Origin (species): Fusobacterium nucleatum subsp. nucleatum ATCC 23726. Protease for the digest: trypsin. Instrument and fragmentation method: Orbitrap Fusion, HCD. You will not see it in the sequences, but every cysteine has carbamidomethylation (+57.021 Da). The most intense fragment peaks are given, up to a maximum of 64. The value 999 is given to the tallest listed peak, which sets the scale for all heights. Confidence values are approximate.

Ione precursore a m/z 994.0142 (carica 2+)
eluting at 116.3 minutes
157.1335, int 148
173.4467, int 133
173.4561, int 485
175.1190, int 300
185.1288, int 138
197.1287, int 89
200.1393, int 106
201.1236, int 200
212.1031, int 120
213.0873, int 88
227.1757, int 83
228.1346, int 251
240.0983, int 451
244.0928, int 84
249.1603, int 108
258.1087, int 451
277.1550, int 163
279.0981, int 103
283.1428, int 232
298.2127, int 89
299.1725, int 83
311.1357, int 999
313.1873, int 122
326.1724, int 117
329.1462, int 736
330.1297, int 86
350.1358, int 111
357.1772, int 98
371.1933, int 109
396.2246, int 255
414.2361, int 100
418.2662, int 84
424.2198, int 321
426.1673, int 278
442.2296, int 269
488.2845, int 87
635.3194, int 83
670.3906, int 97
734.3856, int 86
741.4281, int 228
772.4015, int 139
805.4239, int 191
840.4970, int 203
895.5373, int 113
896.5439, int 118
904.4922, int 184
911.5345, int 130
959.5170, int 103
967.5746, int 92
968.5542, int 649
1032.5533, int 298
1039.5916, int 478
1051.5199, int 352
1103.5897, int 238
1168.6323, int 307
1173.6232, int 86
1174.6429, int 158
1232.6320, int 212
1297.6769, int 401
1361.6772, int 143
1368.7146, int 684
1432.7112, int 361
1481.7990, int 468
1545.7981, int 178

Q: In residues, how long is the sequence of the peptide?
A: Number of residues: 19.

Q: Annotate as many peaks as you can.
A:
  175.1190 y(1) +R
  488.2845 y(4) +ALE
  635.3194 y(5) +M(+15.99)
  734.3856 y(6) +V
  805.4239 y(7) +A
  904.4922 y(8) +V
  1032.5533 y(10) +GA
  1103.5897 y(11) +A
  1232.6320 y(12) +E
  1361.6772 y(13) +E
  1432.7112 y(14) +A
  1545.7981 y(15) +I
  258.1087 b(2) +EQ
  329.1462 b(3) +A
  442.2296 b(4) +I
  670.3906 y(6)-CH4SO
  741.4281 y(7)-CH4SO
  840.4970 y(8)-CH4SO
  911.5345 y(9)-CH4SO
  968.5542 y(10)-CH4SO
  1039.5916 y(11)-CH4SO
  1168.6323 y(12)-CH4SO
  1297.6769 y(13)-CH4SO
  1368.7146 y(14)-CH4SO
  1481.7990 y(15)-CH4SO
  240.0983 b(2)-H2O
  311.1357 b(3)-H2O
  424.2198 b(4)-H2O
  414.2361 a(4)
  228.1346 int GAV
  298.2127 int AII
  299.1725 int AGAV
  313.1873 int QAI
  330.1297 int AEE

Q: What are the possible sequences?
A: EQAIIAEEAGAVAVM(+15.99)ALER
Conf.: confident